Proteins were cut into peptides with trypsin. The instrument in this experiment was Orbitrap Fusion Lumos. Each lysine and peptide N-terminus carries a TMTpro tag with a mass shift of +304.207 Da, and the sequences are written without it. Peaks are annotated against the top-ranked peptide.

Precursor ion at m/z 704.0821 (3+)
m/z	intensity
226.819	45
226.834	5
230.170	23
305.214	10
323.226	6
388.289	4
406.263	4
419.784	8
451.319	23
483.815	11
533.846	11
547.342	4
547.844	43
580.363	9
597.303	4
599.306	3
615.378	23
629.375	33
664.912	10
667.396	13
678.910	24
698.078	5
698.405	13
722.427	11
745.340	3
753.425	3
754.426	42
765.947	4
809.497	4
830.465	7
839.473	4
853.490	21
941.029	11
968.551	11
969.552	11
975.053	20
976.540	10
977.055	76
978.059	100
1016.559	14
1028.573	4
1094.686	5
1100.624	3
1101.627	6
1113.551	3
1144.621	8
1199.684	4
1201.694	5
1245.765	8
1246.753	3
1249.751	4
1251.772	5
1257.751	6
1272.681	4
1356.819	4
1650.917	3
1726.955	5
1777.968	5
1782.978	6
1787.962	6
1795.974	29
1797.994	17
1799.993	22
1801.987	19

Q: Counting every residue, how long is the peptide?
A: Residue count: 10.

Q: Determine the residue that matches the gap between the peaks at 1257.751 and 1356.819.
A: Gap of 99.068 observed, consistent with residue mass 99.068 for valine (V).

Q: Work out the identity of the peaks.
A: 451.319 y1, 580.363 y2, 667.396 y3, 754.426 y4, 853.490 y5, 1016.559 y6, 1144.621 y7, 1272.681 y8, 406.263 b1, 419.784 b2++, 483.815 b3++, 1094.686 b4, 547.844 b4++, 1257.751 b5, 629.375 b5++, 1356.819 b6, 678.910 b6++, 722.427 b7++, 765.947 b8++, 830.465 b9++, 698.078 precursor-H2O+++, 698.405 precursor-NH3+++, 305.214 whole tag

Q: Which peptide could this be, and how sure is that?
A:
1. TKQQYVSSEK, 0.99

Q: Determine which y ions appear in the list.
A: y1, y2, y3, y4, y5, y6, y7 and y8.